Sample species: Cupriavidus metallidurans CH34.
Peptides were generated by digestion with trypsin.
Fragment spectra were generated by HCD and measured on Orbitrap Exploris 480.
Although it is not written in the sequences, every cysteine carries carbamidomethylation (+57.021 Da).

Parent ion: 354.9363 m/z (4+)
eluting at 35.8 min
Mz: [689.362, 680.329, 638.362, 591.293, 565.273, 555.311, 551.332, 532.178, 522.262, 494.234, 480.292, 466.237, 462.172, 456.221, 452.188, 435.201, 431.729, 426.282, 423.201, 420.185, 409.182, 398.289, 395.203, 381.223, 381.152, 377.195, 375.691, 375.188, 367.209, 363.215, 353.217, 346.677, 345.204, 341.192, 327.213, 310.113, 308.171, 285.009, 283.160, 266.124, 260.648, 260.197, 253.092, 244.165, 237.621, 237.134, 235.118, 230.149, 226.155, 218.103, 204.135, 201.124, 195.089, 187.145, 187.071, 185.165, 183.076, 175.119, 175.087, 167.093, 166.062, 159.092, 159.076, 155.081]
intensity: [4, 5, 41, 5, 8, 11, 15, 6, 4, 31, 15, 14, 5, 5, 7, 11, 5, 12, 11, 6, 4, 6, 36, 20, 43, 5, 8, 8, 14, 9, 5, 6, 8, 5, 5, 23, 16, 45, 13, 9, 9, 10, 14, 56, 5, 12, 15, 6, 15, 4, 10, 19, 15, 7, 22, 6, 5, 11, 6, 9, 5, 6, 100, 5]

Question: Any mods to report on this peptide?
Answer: No, there is none to report.

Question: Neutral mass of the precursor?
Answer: 1415.716 Da, where the mass equals 4 times (m/z − 1.00728).

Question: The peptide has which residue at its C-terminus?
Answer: Lysine (K).

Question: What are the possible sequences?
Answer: DAAGHDIVSAVHPK
Probability correct: 0.99
Could also be: none close

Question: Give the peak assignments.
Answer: 159.076: a2, 187.071: b2, 226.155: y2-H2O, 244.165: y2, 266.124: int. AGH, 308.171: int. AVH, 310.113: int. GHD, 363.215: y3-H2O, 381.152: int. AGHD, 381.223: y3, 395.203: int. SAVH, 423.201: int. GHDI, 452.188: b5, 480.292: y4, 551.332: y5, 638.362: y6

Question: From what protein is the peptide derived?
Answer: Ribosomal protein uS12 methylthiotransferase RimO (rimO, Q1LNN2), residues 91 to 104.

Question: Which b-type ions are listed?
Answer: b2 and b5.

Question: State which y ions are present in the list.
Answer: y2, y3, y4, y5 and y6.